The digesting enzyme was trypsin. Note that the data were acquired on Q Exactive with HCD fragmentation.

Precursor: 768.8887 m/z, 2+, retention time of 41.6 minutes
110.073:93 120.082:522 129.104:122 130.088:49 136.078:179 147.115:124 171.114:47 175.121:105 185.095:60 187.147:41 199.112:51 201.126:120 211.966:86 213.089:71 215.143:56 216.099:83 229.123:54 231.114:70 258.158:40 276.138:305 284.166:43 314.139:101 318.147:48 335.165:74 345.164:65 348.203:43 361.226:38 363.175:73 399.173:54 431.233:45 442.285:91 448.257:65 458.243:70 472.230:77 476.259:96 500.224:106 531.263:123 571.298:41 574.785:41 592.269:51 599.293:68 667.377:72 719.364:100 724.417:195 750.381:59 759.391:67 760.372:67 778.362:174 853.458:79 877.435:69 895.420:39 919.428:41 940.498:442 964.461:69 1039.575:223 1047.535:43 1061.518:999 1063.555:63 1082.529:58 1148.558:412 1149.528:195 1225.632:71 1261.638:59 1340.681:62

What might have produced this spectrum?
GAFLSPSVSVQEC(+57.02)R (confident)

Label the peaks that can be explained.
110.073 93 ?
120.082 522 immonium F
129.104 122 ?
130.088 49 ?
136.078 179 ?
147.115 124 ?
171.114 47 ?
175.121 105 y1
185.095 60 SP internal
187.147 41 ?
199.112 51 ?
201.126 120 LS internal
211.966 86 ?
213.089 71 ?
215.143 56 ?
216.099 83 ?
229.123 54 ?
231.114 70 ?
258.158 40 ?
276.138 305 b3
284.166 43 PSV internal
314.139 101 ?
318.147 48 ?
335.165 74 ?
345.164 65 ?
348.203 43 ?
361.226 38 ?
363.175 73 ?
399.173 54 ?
431.233 45 ?
442.285 91 ?
448.257 65 ?
458.243 70 b5-18
472.230 77 ?
476.259 96 b5
500.224 106 ?
531.263 123 y9^2+
571.298 41 ?
574.785 41 y10^2+
592.269 51 ?
599.293 68 ?
667.377 72 ?
719.364 100 ?
724.417 195 ?
750.381 59 ?
759.391 67 ?
760.372 67 precursor-17^2+
778.362 174 y6
853.458 79 ?
877.435 69 y7
895.420 39 ?
919.428 41 ?
940.498 442 ?
964.461 69 y8
1039.575 223 ?
1047.535 43 ?
1061.518 999 y9
1063.555 63 ?
1082.529 58 ?
1148.558 412 y10
1149.528 195 ?
1225.632 71 ?
1261.638 59 y11
1340.681 62 ?

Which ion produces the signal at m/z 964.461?
m/z: 964.461 | Ion: y8 | Description: the last 8 residues (SVSVQECR), charge 1+

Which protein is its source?
Nuclear pore complex protein Nup98-Nup96 (NUP98, P52948), residues 1056 to 1069.

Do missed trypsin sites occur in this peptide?
None.